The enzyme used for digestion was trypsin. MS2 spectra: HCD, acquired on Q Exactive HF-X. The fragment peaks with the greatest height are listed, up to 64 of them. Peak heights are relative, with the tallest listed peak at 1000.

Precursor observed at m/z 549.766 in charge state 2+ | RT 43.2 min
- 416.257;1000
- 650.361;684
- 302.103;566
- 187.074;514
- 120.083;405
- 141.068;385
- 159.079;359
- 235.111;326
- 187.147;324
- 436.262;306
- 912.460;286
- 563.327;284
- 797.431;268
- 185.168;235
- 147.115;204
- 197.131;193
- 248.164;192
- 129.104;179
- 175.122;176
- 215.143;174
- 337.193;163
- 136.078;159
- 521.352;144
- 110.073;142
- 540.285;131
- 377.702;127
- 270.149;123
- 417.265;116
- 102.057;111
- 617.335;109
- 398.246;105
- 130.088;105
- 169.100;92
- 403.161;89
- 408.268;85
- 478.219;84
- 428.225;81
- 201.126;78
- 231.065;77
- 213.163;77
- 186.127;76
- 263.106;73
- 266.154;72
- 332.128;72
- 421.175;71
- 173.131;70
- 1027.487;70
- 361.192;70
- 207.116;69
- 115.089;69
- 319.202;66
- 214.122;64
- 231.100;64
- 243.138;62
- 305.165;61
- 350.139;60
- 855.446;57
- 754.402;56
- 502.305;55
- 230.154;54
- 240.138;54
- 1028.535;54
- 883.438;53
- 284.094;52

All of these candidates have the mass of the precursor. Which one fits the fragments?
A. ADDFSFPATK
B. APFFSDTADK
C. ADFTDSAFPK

Option A.

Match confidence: secure
What each peak is:
m/z 416.257: y4
m/z 650.361: y6
m/z 302.103: b3
m/z 187.074: b2
m/z 120.083: imm. F
m/z 159.079: a2
m/z 235.111: FS internal
m/z 912.460: y8
m/z 563.327: y5
m/z 797.431: y7
m/z 147.115: y1
m/z 248.164: y2
m/z 129.104: y1-H2O
m/z 270.149: PAT internal
m/z 398.246: y4-H2O
m/z 130.088: y1-NH3
m/z 169.100: PA internal
m/z 231.065: DD internal
m/z 263.106: DF internal
m/z 332.128: DFS-H2O internal
m/z 1027.487: y9
m/z 207.116: FS-CO internal
m/z 319.202: y3
m/z 350.139: DFS internal
m/z 230.154: y2-H2O
m/z 284.094: b3-H2O